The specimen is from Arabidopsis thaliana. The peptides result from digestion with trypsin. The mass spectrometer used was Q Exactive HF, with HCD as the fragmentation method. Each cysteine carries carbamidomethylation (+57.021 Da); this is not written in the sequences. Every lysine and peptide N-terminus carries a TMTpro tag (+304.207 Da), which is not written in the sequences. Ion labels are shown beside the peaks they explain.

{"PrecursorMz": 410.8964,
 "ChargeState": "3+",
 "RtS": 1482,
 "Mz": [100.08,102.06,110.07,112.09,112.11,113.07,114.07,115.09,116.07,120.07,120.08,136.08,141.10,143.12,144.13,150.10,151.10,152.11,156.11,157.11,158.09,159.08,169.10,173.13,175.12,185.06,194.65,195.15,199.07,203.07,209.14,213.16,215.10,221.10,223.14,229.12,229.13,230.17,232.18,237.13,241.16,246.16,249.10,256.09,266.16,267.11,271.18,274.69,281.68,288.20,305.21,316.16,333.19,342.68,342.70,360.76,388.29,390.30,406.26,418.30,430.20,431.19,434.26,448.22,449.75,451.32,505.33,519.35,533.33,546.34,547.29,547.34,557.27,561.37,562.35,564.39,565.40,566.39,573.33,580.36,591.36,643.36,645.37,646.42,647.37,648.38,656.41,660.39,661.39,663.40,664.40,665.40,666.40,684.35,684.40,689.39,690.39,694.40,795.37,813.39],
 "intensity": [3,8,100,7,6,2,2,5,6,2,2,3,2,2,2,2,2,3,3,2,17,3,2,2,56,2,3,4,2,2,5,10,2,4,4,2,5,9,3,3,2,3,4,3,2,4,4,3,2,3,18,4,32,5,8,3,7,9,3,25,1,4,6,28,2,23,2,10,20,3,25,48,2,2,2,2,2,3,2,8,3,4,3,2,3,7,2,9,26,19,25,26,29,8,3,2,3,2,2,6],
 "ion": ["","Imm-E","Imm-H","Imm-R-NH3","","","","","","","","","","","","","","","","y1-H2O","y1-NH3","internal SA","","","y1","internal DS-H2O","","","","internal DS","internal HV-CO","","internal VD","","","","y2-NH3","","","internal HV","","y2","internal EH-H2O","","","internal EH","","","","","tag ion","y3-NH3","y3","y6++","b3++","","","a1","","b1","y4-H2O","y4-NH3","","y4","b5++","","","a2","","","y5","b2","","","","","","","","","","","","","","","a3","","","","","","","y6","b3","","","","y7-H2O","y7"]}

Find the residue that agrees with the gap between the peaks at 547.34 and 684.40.
For a gap of 137.06, the match is histidine (H), with residue mass 137.06.

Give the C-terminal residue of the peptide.
Arginine, i.e. R.

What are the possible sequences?
LEHVDSAR (99%)

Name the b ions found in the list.
b1, b2, b3 and b5.

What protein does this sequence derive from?
Monodehydroascorbate reductase 4, peroxisomal (MDAR4, Q9LK94), residues 311 to 318 (not unique: other genes encoding it, 1).

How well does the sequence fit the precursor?
The deviation from the calculated m/z of 410.8969 is -1.2 ppm.